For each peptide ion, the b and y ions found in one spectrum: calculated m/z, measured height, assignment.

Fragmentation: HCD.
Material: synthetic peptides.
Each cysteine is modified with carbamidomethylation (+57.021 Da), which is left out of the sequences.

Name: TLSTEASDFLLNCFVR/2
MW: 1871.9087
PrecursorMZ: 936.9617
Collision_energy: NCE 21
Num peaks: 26
175.119 38 y1
215.139 33 b2
274.187 22 y2
302.171 15 b3
421.256 21 y3
532.261 22 b5
581.286 37 y4
603.298 27 b6
690.330 9 b7
695.329 100 y5
786.380 8 y13++
805.357 27 b8
808.413 94 y6
829.896 29 y14++
921.497 66 y7
952.426 18 b9
1065.510 29 b10
1068.566 43 y8
1178.594 17 b11
1183.593 39 y9
1270.625 73 y10
1292.637 9 b12
1341.662 64 y11
1470.705 21 y12
1571.752 12 y13
1658.784 12 y14

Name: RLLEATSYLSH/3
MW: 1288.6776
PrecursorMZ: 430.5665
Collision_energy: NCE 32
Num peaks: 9
156.077 100 y1
243.109 58 y2
270.192 17 b2
356.193 28 y3
383.277 39 b3
512.319 83 b4
519.256 19 y4
583.356 49 b5
606.288 24 y5

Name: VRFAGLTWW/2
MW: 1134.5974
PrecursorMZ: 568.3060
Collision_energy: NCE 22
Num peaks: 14
205.097 65 y1
256.177 2 b2
373.221 1 b7++
391.176 33 y2
466.261 9 b8++
474.282 4 b4
492.224 9 y3
531.304 2 b5
605.308 1 y4
644.388 26 b6
662.330 1 y5
745.436 61 b7
880.435 2 y7
931.515 100 b8

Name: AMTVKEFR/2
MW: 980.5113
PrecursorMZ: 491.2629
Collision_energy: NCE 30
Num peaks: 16
175.119 8 y1
203.085 31 b2
290.166 7 y4++
304.133 22 b3
322.187 35 y2
339.700 9 y5++
390.224 56 y6++
403.201 2 b4
451.230 25 y3
455.744 35 y7++
579.325 75 y4
660.339 7 b6
678.393 46 y5
779.441 100 y6
807.407 1 b7
910.482 4 y7

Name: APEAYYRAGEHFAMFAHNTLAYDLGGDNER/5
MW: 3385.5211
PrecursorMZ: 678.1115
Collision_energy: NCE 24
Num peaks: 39
169.097 2 b2
175.119 3 y1
267.119 2 y4++
295.630 7 y5++
298.140 3 b3
304.162 2 y2
324.141 17 y6++
369.177 1 b4
380.683 14 y7++
415.860 1 b11+++
418.204 9 y3
438.196 2 y8++
464.883 2 b12+++
488.562 1 b13+++
519.728 2 y9++
532.240 1 b5
532.242 1 b14+++
533.231 10 y4
590.253 34 y5
623.286 3 b11++
647.274 100 y6
650.630 1 b17+++
688.644 3 b18+++
696.820 3 b12++
722.327 13 b19+++
732.339 3 b13++
760.021 16 b20+++
760.348 30 y20+++
760.358 30 y7
783.701 44 b21+++
797.859 1 b14++
838.055 3 b22+++
871.393 4 b15++
875.385 5 y8
876.397 94 b23+++
1139.529 2 b20++
1140.019 2 y20++
1175.047 3 b21++
1314.092 2 b23++

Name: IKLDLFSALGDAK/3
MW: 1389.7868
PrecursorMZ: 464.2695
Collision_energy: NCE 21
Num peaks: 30
147.113 3 y1
218.150 31 y2
235.652 1 b4++
242.186 5 b2
252.145 15 y5++
287.663 9 y6++
292.194 3 b5++
331.179 20 y7++
333.177 3 y3
355.270 1 b3
365.729 8 b6++
390.198 92 y4
404.714 8 y8++
409.245 11 b7++
444.763 6 b8++
470.297 12 b4
501.305 2 b9++
503.282 87 y5
574.320 55 y6
575.311 15 y11++
583.381 34 b5
587.329 1 b11++
639.359 7 y12++
661.352 100 y7
730.450 25 b6
808.420 4 y8
817.482 14 b7
888.519 35 b8
921.504 1 y9
1036.531 1 y10

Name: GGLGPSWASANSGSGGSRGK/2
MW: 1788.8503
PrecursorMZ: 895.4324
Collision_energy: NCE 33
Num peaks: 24
228.134 3 b3
285.156 8 b4
469.241 7 b6
504.289 2 y5
561.310 11 y6
648.342 7 y7
655.320 3 b7
661.316 12 y14++
704.832 7 y15++
705.364 19 y8
726.357 7 b8
753.358 48 y16++
781.869 55 y17++
792.396 27 y9
813.389 3 b9
838.411 12 y18++
906.439 36 y10
977.476 37 y11
1064.508 100 y12
1135.545 94 y13
1321.624 31 y14
1408.656 12 y15
1505.709 13 y16
1562.731 3 y17

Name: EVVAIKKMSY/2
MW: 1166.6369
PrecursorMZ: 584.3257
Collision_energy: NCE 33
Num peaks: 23
182.081 30 y1
229.118 100 b2
269.113 37 y2
328.187 28 b3
328.675 1 y5++
385.217 12 y6++
399.224 20 b4
400.154 6 y3
420.736 33 y7++
450.273 1 b8++
470.270 72 y8++
493.789 12 b9++
512.308 3 b5
519.804 11 y9++
528.249 56 y4
640.403 1 b6
656.344 76 y5
768.498 4 b7
769.428 46 y6
840.465 68 y7
899.538 7 b8
939.533 40 y8
986.570 3 b9

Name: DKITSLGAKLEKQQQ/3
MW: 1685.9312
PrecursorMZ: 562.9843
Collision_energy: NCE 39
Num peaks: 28
147.076 78 y1
244.129 100 b2
266.148 15 y4++
275.135 22 y2
357.213 60 b3
403.194 8 y3
451.259 9 y7++
458.261 11 b4
486.777 3 y8++
515.288 12 y9++
531.289 35 y4
545.293 12 b5
571.830 11 y10++
578.832 2 b11++
615.346 16 y11++
658.377 7 b6
660.331 27 y5
665.870 34 y12++
715.398 3 b7
722.412 15 y13++
773.415 30 y6
786.436 5 b8
901.510 17 y7
914.531 4 b9
972.547 7 y8
1029.569 21 y9
1142.653 3 y10
1229.685 5 y11

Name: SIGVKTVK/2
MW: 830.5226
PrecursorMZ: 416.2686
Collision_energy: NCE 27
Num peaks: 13
147.113 17 y1
201.123 20 b2
246.181 1 y2
258.145 3 b3
316.211 13 y6++
347.229 6 y3
357.213 3 b4
372.753 11 y7++
475.324 8 y4
485.308 8 b5
574.392 2 y5
631.414 100 y6
685.424 3 b7

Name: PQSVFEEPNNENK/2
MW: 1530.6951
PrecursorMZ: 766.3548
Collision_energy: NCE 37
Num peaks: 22
147.113 6 y1
226.119 100 b2
261.156 21 y2
313.151 55 b3
358.172 1 y6++
390.198 5 y3
412.219 11 b4
487.215 6 y8++
504.241 16 y4
559.287 2 b5
618.284 8 y5
688.330 3 b6
715.337 90 y6
817.373 4 b7
844.380 11 y7
973.422 8 y8
1028.468 1 b9
1120.491 15 y9
1219.559 3 y10
1271.554 1 b11
1306.591 9 y11
1434.650 1 y12

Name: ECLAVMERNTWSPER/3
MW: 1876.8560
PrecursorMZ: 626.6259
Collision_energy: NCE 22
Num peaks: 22
175.119 1 y1
244.627 1 y4++
290.081 13 b2
337.666 3 y5++
388.190 1 y6++
401.214 4 y3
403.165 5 b3
474.202 4 b4
488.246 14 y4
523.262 5 y8++
573.270 2 b5
587.784 15 y9++
602.776 2 b10++
653.304 100 y10++
674.326 12 y5
702.838 61 y11++
738.357 74 y12++
775.373 2 y6
794.899 51 y13++
874.914 1 y14++
889.416 2 y7
1204.545 1 b10

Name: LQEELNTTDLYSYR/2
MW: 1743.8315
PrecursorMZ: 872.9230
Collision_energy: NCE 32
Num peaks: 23
175.119 16 y1
242.150 100 b2
338.182 10 y2
371.193 35 b3
425.214 35 y3
500.235 24 b4
588.278 26 y4
613.319 4 b5
623.309 1 y10++
701.362 53 y5
727.362 1 b6
752.352 1 y12++
816.381 23 y13++
816.389 23 y6
828.410 1 b7
917.436 32 y7
1018.484 39 y8
1044.484 1 b9
1132.527 71 y9
1245.611 40 y10
1374.654 26 y11
1503.696 50 y12
1631.755 1 y13

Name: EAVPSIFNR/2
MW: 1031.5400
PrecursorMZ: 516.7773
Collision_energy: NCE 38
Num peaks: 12
175.119 10 y1
201.087 42 b2
289.162 3 y2
300.155 1 b3
367.203 17 y6++
416.737 1 y7++
436.230 14 y3
549.314 17 y4
636.346 45 y5
733.399 100 y6
832.468 4 y7
903.505 1 y8